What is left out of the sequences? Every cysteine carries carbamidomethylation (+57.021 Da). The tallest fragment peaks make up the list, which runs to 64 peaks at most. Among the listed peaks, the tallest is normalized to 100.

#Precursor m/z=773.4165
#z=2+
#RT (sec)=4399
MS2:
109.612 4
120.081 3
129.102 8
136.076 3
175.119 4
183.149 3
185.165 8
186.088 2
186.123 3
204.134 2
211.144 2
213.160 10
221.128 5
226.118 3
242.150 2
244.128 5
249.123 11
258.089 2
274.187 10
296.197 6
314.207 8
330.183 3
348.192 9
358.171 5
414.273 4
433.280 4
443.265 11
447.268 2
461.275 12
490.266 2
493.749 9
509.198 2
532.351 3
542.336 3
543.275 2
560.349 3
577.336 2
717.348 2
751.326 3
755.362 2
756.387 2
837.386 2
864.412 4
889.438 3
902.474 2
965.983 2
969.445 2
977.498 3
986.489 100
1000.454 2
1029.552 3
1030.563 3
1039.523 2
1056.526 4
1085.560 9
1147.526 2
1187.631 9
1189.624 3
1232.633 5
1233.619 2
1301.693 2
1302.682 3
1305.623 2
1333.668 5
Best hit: LVTFVPTAQAEDVR (99%)
Mods: none
Elemental formula: C69H112N18O22
Precursor error: -0.9 ppm
Bonds covered: 8 of 13
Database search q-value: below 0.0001
Observed mass: 1544.818 Da
Interpreted peaks:
120.081,F immonium
175.119,y1
185.165,a2
213.160,b2
221.128,internal TF-CO
249.123,internal TF
274.187,y2
296.197,b3-H2O
314.207,b3
330.183,internal VTF-H2O
348.192,internal VTF
433.280,a4
443.265,b4-H2O
461.275,b4
493.749,y9++
532.351,a5
542.336,b5-H2O
560.349,b5
717.348,y6
889.438,y8
986.489,y9
1085.560,y10
1232.633,y11
1333.668,y12

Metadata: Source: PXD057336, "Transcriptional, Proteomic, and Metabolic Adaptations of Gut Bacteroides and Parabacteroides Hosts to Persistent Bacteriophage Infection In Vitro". Digested with trypsin. The measurements used Orbitrap Exploris 480 as the mass spectrometer and HCD for fragmentation.